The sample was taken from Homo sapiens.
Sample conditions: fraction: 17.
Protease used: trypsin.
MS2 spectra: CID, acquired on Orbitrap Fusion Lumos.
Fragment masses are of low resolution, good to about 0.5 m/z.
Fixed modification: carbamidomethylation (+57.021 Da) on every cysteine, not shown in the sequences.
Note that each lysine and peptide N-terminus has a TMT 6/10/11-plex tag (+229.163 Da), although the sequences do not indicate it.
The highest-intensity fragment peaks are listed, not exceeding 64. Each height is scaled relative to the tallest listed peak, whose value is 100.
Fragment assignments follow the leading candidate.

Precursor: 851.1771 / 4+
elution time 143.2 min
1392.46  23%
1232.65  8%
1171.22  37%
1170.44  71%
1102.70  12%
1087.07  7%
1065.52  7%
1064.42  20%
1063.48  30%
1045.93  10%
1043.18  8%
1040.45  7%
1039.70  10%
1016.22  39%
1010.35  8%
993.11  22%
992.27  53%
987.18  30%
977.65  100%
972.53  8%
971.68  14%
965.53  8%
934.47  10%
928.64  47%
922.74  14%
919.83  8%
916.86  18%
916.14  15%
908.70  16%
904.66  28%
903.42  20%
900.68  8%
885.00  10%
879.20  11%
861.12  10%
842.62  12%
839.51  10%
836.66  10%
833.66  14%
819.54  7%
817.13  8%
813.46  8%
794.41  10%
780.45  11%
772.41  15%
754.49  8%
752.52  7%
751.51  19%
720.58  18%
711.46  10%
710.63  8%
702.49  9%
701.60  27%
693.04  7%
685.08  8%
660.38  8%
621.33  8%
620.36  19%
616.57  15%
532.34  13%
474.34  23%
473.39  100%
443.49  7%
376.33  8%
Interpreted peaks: 473.39 y(2)+ +PK | 620.36 y(3)+ +F | 751.51 y(4)+ +M | 992.27 y(15)++ | 1170.44 y(19)++ | 772.41 b(6)+ | 903.42 b(7)+ +M | 1063.48 b(8)+ +C | 908.70 b(16)++ | 934.47 y(14)-H2O++ | 754.49 b(6)-H2O+ | 376.33 y(1)+ or y(4)++ | 474.34 y(2)+ 13C | 621.33 y(3)+ 13C | 752.52 y(4)+ 13C | 1064.42 b(8)+ 13C
Potential peptides:
1. GGLLDSMCPASTPSVLSSEQEFQMFPK (probable)
Modifications: only the fixed ones; Matched intensity: 36%; Backbone bonds with an ion: 8 of 26; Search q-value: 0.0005; Species: Homo sapiens; Precursor neutral mass: 3400.679 Da; Stretches of unproven order: G1-S6, P9-T12, P13-L16, S17-Q23, P26-K27